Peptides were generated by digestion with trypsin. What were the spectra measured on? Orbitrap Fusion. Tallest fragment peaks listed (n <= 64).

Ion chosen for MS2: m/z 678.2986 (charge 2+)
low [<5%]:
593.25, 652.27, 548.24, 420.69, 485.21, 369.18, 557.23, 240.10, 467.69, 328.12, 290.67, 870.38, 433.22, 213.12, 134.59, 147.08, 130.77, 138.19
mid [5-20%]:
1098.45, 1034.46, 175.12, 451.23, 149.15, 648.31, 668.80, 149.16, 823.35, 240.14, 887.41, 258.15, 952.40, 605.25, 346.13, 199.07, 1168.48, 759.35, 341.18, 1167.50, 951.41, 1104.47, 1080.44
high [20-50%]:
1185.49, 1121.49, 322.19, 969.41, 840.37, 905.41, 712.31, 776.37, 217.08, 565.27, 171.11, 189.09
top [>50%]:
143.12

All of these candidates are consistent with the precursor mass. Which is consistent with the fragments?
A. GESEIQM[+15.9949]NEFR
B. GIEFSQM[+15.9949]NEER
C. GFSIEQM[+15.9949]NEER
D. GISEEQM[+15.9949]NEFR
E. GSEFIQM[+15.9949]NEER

Selected: D, GISEEQM[+15.9949]NEFR.

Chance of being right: 99%
Explained peaks: 143.12 a2; 171.11 b2; 175.12 y1; 189.09 internal SE-CO; 199.07 internal SE-H2O; 217.08 internal SE; 240.14 b3-H2O; 258.15 b3; 322.19 y2; 328.12 internal SEE-H2O; 346.13 internal SEE; 369.18 b4-H2O; 420.69 y6²⁺; 433.22 y3-H2O; 451.23 y3; 485.21 y7²⁺; 565.27 y4; 593.25 y9²⁺; 648.31 y5-CH4SO; 712.31 y5; 776.37 y6-CH4SO; 823.35 y6-NH3; 840.37 y6; 905.41 y7-CH4SO; 951.41 y7-H2O; 969.41 y7; 1034.46 y8-CH4SO; 1080.44 y8-H2O; 1098.45 y8; 1121.49 y9-CH4SO; 1185.49 y9